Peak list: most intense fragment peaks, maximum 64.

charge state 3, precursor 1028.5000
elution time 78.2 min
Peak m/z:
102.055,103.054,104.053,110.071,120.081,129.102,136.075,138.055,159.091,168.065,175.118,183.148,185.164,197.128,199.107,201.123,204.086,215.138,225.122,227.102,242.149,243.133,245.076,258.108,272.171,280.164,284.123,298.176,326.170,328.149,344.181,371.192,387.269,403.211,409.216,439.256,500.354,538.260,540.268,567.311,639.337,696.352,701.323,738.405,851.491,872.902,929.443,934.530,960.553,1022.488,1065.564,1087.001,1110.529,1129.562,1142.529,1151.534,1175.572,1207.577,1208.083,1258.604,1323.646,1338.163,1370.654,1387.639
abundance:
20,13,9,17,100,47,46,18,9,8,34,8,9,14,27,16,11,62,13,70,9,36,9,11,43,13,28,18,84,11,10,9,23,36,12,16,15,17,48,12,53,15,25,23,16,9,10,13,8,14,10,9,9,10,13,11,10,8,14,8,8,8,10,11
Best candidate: ELTPEVLQ[Deamidated]EWLDELEEMM[Oxidation]LVVHMPR
Assignment confidence: toss-up, 45%
Could also be: ELTPEVLQ[Deamidated]EWLDELEEM[Oxidation]MLVVHMPR (long shot, 35%); ELTPEVLQEWLDELEEMM[Oxidation]LVVHMPR with an M+1 precursor (long shot, 15%)
From protein: Antithrombin-III (SERPINC1, P01008)
Position in protein: 330-354
Measured neutral mass: 3082.478 Da
Annotation for the first candidate: 175.12 (y_1), 272.17 (y_2), 403.21 (y_3), 540.27 (y_4), 639.34 (y_5), 738.41 (y_6), 851.49 (y_7), 1129.56 (y_9), 1258.60 (y_10), 1387.64 (y_11), 872.90 (y_14(2+)), 929.44 (y_15(2+)), 1022.49 (y_16(2+)), 1087.00 (y_17(2+)), 1151.53 (y_18(2+)), 1208.08 (y_19(2+)), 1370.65 (y_22(2+)), 243.13 (b_2), 344.18 (b_3), 934.53 (y_8-64), 1065.56 (y_9-64), 1323.65 (y_11-64), 1142.53 (y_18-18(2+)), 225.12 (b_2-18), 326.17 (b_3-18), 102.06 (a_1), 215.14 (a_2), 199.11 (int(TP)), 227.10 (int(PE)), 245.08 (int(DE)), 328.15 (int(TPE)), 439.26 (int(PEVL)), 104.05 (Imm-M), 110.07 (Imm-H), 159.09 (Imm-W)

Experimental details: Organism of origin: Homo sapiens. The sample: material: cerebrospinal fluid. enzyme=trypsin. The instrument was Q Exactive HF.